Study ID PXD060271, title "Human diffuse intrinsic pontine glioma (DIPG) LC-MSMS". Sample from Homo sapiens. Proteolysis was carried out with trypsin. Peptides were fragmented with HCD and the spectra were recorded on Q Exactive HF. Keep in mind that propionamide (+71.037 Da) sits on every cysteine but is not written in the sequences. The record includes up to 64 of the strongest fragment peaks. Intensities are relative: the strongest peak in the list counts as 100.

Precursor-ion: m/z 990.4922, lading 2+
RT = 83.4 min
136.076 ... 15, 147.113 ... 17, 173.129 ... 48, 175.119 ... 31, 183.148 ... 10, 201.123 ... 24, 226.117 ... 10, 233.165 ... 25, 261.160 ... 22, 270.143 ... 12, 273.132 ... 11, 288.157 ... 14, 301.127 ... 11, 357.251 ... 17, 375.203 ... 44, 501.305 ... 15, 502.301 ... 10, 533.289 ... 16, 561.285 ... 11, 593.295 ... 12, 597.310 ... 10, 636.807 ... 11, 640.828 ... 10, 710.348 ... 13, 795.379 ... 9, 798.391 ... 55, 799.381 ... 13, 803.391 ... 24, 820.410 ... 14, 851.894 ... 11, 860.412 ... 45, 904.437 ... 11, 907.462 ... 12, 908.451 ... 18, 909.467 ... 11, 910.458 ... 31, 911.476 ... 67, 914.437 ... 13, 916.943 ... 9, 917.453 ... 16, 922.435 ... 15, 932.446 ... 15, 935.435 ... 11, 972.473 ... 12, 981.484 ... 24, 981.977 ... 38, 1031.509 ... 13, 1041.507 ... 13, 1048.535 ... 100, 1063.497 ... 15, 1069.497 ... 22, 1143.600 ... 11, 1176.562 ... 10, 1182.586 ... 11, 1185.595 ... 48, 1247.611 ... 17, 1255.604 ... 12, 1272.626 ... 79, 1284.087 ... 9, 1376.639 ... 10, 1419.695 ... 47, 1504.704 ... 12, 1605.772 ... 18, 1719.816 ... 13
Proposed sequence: FINWFSHHLSNFQFR
Est. probability: 99%
Modified residues: none | Calculated monoisotopic mass: 1978.9591 Da | Explained intensity: 70% | Bond coverage: 10 of 14 | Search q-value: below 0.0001 | Protein match: Nuclear cap-binding protein subunit 1 (NCBP1, Q09161) | Residues the ladder does not order: F1-I2, S10-N11, F12-F14
Assigned peaks: {"y1": 175.119, "y4": 597.310, "y6": 798.391, "y7": 911.476, "y8": 1048.535, "y9": 1185.595, "y9++": 593.295, "y10": 1272.626, "y11": 1419.695, "y11++": 710.348, "y12": 1605.772, "y12++": 803.391, "y13": 1719.816, "y13++": 860.412, "b2": 261.160, "b3": 375.203, "b4": 561.285, "b6": 795.379, "b7": 932.446, "b8": 1069.497, "b9": 1182.586, "y8-NH3": 1031.509, "y10-NH3": 1255.604, "y13-NH3++": 851.894, "b7-H2O": 914.437, "a2": 233.165, "a4": 533.289, "a8": 1041.507, "p-H2O++": 981.484, "p-NH3++": 981.977, "internal LS-CO": 173.129, "internal LS": 201.123, "internal NW": 301.127}